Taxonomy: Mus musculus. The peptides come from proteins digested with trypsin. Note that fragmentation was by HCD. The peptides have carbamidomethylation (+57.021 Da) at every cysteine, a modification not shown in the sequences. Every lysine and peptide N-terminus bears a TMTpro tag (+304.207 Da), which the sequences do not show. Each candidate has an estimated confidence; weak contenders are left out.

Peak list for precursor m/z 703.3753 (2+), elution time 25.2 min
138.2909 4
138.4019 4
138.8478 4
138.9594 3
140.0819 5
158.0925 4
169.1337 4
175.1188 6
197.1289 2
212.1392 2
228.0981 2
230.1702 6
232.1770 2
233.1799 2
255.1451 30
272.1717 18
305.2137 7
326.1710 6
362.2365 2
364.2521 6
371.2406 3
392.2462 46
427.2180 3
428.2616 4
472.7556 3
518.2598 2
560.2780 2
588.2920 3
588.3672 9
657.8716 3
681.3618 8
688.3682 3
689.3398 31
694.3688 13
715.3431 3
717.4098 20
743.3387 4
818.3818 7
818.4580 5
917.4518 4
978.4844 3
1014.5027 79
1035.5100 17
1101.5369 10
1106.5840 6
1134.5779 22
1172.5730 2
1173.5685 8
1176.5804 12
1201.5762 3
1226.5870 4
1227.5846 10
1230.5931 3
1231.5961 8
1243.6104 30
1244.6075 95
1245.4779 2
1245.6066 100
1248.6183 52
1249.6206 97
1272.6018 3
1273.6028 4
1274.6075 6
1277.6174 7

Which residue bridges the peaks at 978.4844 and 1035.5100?
Measured gap 57.0256 versus residue mass 57.0215: a match to glycine (G).

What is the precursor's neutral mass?
From (m/z − 1.00728) × 2 we get 1404.736 Da.

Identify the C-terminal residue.
R = arginine.

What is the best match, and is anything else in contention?
* SPVETCGVPR | confident

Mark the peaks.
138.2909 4 ?
138.4019 4 ?
138.8478 4 ?
138.9594 3 ?
140.0819 5 ?
158.0925 4 y1-NH3
169.1337 4 ?
175.1188 6 y1
197.1289 2 ?
212.1392 2 ?
228.0981 2 ?
230.1702 6 ?
232.1770 2 ?
233.1799 2 ?
255.1451 30 y2-NH3
272.1717 18 y2
305.2137 7 tag ion
326.1710 6 internal PVE
362.2365 2 ?
364.2521 6 a1
371.2406 3 y3
392.2462 46 b1
427.2180 3 internal PVET
428.2616 4 y4
472.7556 3 ?
518.2598 2 ?
560.2780 2 ?
588.2920 3 y5
588.3672 9 b3
657.8716 3 ?
681.3618 8 ?
688.3682 3 ?
689.3398 31 y6
694.3688 13 precursor-H2O++
715.3431 3 ?
717.4098 20 b4
743.3387 4 ?
818.3818 7 y7
818.4580 5 b5
917.4518 4 y8
978.4844 3 b6
1014.5027 79 y9
1035.5100 17 b7
1101.5369 10 ?
1106.5840 6 a8
1134.5779 22 b8
1172.5730 2 ?
1173.5685 8 ?
1176.5804 12 ?
1201.5762 3 ?
1226.5870 4 ?
1227.5846 10 ?
1230.5931 3 ?
1231.5961 8 ?
1243.6104 30 ?
1244.6075 95 ?
1245.4779 2 ?
1245.6066 100 ?
1248.6183 52 ?
1249.6206 97 ?
1272.6018 3 ?
1273.6028 4 ?
1274.6075 6 ?
1277.6174 7 ?

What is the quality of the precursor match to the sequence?
The error is +0.3 ppm, given a calculated m/z of 703.3751.

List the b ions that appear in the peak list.
b1, b3, b4, b5, b6, b7 and b8.